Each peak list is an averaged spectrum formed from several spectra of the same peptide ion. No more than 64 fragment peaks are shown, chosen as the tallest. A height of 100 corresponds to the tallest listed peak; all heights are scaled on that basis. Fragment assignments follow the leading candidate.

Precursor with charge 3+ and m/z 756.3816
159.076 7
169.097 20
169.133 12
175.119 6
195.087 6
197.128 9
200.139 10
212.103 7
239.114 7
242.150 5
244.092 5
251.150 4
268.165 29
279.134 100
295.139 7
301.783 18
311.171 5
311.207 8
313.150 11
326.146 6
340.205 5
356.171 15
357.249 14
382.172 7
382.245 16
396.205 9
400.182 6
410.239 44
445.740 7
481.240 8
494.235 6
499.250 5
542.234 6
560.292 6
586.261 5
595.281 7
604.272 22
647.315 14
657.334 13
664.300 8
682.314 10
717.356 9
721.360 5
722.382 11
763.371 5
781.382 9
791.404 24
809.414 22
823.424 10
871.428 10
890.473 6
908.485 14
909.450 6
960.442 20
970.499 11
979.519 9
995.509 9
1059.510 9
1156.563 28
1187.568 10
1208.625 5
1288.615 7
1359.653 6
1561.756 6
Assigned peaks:
y2 +PY	279.13
y5 +HTS	604.27
y6 +I	717.36
y8 +NE	960.44
y9 +V	1059.51
y11 +GA	1187.57
y12 +T	1288.62
y13 +A	1359.65
b2 +AP	169.10
b3 +V	268.17
b5 +AA	410.24
b8 +PSQ	722.38
b9 +S	809.41
b10 +V	908.49
b11 +A	979.52
b14 +TGA	1208.63
y5-H2O	586.26
b9-H2O	791.40
b10-H2O	890.47
a5	382.25
internal TG	159.08
internal PV-CO	169.13
internal PV	197.13
internal HT	239.11
internal VAA	242.15
internal NE	244.09
internal IH	251.15
internal PSQ-H2O	295.14
internal PSQ	313.15
internal HTS	326.15
internal PSQS	400.18
internal EIHT	481.24
internal NEIH	494.24
internal PSQSV	499.25
Rank 1: APVAAPSQSVATGAVNEIHTSPY [secure]
Modifications: none; Matched intensity: 64%; Bonds covered: 13 of 22; Source protein: Sulfite reductase [NADPH] flavoprotein alpha-component (cysJ, P38038); Residues: 209-231; Order taken from the database: A1-P2, P6-Q8, G13-A14, N16-E17, H19-S21, P22-Y23

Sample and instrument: Organism of origin: Escherichia coli. Fragmentation technique: HCD.